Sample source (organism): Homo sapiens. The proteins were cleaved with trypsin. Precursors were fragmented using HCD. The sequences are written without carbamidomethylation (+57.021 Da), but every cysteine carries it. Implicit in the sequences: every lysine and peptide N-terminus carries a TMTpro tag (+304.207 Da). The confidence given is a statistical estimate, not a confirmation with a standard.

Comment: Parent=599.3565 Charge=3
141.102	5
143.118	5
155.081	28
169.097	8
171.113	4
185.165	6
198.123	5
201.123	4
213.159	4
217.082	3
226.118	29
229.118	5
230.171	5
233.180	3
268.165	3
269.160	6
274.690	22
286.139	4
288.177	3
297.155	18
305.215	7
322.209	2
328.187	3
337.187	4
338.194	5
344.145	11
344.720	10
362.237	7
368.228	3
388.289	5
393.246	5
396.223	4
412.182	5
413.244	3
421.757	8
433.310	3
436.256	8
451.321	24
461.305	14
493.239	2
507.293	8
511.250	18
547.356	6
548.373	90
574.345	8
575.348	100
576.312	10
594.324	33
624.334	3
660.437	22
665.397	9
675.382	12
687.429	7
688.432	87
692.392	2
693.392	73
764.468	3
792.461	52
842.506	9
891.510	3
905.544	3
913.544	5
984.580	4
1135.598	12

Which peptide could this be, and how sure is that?
  MASVVIDDLPK [near certain]

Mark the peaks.
y2^2 at 274.690, tag ion at 305.215, int VID at 328.187, int IDD at 344.145, y1-18 at 433.310, b1 at 436.256, y1 at 451.321, b2 at 507.293, y2 at 548.373, b3-18 at 576.312, b3 at 594.324, a4 at 665.397, b4-18 at 675.382, b4 at 693.392, a5 at 764.468, b5 at 792.461, y5 at 891.510, b6 at 905.544, b8 at 1135.598

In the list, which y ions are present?
y1, y2 and y5.

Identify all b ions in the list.
b1, b2, b3, b4, b5, b6 and b8.